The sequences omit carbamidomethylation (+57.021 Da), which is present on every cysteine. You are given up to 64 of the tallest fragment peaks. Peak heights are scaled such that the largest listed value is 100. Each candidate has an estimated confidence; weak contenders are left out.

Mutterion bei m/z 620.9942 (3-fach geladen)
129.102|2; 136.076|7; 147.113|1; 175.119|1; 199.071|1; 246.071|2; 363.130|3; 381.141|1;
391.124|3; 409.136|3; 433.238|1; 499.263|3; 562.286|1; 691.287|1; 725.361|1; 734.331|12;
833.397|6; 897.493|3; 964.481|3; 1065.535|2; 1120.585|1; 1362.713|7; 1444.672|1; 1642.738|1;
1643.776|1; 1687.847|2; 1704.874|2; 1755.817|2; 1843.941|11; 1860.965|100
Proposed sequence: RNLDIERPSYTNLNR
Probability: 90%
Modified residues: none | Calculated monoisotopic mass: 1859.9602 Da | Cleavages seen: 5 of 14 | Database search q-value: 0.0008 | Measured neutral mass: 1859.961 Da | Residues the ladder does not order: N2-D4, I5-E6, P8-N14
Annotation:
y1: 175.119
y8: 964.481
y9: 1120.585
y11: 1362.713
y14: 1704.874
b4: 499.263
b7: 897.493
y14-17: 1687.847
prec: 1860.965
imm(Y): 136.076

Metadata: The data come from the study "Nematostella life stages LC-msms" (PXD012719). Sample origin: Nematostella vectensis. Protease: trypsin. Acquisition instrument: Q Exactive. Processing: isotope clusters collapsed and converted to charge 1; other peaks left as measured.